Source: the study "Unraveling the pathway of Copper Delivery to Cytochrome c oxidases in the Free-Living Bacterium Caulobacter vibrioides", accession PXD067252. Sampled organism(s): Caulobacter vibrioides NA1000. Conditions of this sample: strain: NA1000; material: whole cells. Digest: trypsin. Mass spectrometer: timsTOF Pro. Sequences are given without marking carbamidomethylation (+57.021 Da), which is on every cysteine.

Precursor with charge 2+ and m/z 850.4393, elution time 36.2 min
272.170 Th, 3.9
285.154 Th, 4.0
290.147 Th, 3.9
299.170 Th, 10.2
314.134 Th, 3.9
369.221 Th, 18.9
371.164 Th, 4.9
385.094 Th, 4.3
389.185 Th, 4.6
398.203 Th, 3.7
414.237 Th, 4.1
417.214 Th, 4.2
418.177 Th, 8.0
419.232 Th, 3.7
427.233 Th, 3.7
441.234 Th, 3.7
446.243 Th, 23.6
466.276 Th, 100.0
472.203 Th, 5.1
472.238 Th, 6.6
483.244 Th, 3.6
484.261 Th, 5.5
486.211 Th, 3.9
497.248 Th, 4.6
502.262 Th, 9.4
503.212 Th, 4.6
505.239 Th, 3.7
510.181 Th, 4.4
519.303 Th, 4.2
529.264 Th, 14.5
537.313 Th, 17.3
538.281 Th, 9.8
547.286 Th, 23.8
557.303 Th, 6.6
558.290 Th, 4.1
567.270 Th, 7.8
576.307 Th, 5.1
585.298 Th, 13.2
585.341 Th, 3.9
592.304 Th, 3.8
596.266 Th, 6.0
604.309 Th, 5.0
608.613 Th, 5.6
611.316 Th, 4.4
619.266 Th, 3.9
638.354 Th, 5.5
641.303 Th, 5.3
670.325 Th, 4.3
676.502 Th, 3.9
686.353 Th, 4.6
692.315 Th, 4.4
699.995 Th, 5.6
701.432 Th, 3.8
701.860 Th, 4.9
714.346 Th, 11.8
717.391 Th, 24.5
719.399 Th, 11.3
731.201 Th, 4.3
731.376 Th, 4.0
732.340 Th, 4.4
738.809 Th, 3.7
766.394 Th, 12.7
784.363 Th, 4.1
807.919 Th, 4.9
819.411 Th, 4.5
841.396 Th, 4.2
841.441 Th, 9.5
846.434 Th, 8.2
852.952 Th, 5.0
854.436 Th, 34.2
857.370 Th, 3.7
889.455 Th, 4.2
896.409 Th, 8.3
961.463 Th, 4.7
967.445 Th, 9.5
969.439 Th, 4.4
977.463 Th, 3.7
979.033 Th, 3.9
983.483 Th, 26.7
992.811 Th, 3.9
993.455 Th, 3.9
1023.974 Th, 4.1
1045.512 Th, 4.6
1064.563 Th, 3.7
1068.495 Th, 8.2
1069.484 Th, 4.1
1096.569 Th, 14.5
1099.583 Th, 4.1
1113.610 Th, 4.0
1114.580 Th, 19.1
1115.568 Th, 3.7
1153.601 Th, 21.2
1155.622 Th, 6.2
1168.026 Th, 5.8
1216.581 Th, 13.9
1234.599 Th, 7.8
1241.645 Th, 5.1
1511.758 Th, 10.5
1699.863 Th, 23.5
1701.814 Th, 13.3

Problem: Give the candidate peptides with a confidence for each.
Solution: {"GLQFTGLESETAPPPR": "99%"}

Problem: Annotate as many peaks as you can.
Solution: 272.170 -> y2, 299.170 -> b3, 369.221 -> y3, 446.243 -> b4, 466.276 -> y4, 483.244 -> y9-H2O++, 537.313 -> y5, 547.286 -> b5, 604.309 -> b6, 638.354 -> y6, 717.391 -> b7, 841.441 -> parent-H2O++, 846.434 -> b8, 854.436 -> y8, 983.483 -> y9, 1096.569 -> y10, 1153.601 -> y11, 1216.581 -> b12-H2O, 1234.599 -> b12, 1511.758 -> y14-H2O, 1699.863 -> parent